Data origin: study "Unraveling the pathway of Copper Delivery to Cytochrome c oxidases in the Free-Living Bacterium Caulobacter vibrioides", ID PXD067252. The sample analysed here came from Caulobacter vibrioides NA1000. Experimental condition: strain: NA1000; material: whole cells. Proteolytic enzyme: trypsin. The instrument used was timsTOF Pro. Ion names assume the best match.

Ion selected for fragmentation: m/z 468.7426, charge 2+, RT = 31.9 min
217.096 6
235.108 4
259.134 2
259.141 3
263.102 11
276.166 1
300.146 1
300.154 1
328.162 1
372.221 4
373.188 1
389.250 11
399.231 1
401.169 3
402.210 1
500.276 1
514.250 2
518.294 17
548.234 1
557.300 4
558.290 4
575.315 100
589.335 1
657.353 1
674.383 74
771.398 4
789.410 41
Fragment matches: [(575.315, "y5"), (674.383, "y6"), (789.410, "y7"), (518.294, "y4"), (389.250, "y3"), (263.102, "b2"), (557.300, "y5-H2O"), (771.398, "y7-H2O"), (372.221, "y3-NH3"), (235.108, "a2"), (558.290, "y5-NH3"), (259.141, "y2-NH3"), (401.169, "internal DVGE"), (276.166, "y2"), (657.353, "y6-NH3"), (548.234, "b5"), (300.154, "internal GEI")]
Matches: {"FDVGEITR": 0.99}
Modified residues: none
Formula: C41H65N11O14
Calculated mass: 935.4712 Da
Mass error: -0.6 ppm
Intensity explained: 94%
Cleavages seen: 6 of 7
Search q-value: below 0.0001
Measured neutral mass: 935.471 Da